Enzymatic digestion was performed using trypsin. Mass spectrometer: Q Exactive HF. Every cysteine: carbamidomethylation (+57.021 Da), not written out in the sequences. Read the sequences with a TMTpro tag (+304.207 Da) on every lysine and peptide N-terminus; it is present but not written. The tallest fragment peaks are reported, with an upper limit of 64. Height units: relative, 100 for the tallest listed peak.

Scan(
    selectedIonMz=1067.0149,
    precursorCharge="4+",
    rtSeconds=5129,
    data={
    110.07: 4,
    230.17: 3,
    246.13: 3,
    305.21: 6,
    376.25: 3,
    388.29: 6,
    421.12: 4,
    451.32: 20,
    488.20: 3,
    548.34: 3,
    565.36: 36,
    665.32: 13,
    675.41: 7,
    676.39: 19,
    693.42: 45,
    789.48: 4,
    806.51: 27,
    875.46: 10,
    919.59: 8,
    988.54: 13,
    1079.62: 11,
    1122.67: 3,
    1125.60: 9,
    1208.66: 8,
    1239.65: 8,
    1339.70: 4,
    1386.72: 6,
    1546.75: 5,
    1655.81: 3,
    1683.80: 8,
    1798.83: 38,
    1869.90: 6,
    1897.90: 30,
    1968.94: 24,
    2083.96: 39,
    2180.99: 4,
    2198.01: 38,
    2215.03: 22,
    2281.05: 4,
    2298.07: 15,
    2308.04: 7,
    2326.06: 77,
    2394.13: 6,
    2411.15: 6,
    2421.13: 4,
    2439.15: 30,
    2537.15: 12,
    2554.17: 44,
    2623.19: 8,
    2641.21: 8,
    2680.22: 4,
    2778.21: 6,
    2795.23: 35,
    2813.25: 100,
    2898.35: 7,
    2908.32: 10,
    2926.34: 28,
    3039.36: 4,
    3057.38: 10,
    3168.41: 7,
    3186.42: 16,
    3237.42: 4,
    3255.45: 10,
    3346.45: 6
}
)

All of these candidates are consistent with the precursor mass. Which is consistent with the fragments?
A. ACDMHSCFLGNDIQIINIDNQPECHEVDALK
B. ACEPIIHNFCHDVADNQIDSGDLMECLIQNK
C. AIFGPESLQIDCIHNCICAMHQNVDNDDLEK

Which one? B, ACEPIIHNFCHDVADNQIDSGDLMECLIQNK.

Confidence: very strong
Fragment ions: 451.32 (y1) | 565.36 (y2) | 693.42 (y3) | 806.51 (y4) | 919.59 (y5) | 1079.62 (y6) | 1208.66 (y7) | 1339.70 (y8) | 376.25 (b1) | 665.32 (b3) | 875.46 (b5) | 988.54 (b6) | 1125.60 (b7) | 1239.65 (b8) | 1386.72 (b9) | 1546.75 (b10) | 1683.80 (b11) | 1798.83 (b12) | 1897.90 (b13) | 1968.94 (b14) | 2083.96 (b15) | 2198.01 (b16) | 2326.06 (b17) | 2439.15 (b18) | 2554.17 (b19) | 2641.21 (b20) | 2813.25 (b22) | 2926.34 (b23) | 3057.38 (b24) | 3186.42 (b25) | 3346.45 (b26) | 548.34 (y2-NH3) | 675.41 (y3-H2O) | 676.39 (y3-NH3) | 789.48 (y4-NH3) | 2180.99 (b16-NH3) | 2308.04 (b17-H2O) | 2421.13 (b18-H2O) | 2537.15 (b19-NH3) | 2623.19 (b20-H2O) | 2680.22 (b21-H2O) | 2795.23 (b22-H2O) | 2908.32 (b23-H2O) | 3039.36 (b24-H2O) | 3168.41 (b25-H2O) | 1655.81 (a11) | 1869.90 (a13) | 2298.07 (a17) | 2411.15 (a18) | 2898.35 (a23) | 421.12 (int(MEC)) | 110.07 (Imm-H) | 305.21 (intact tag)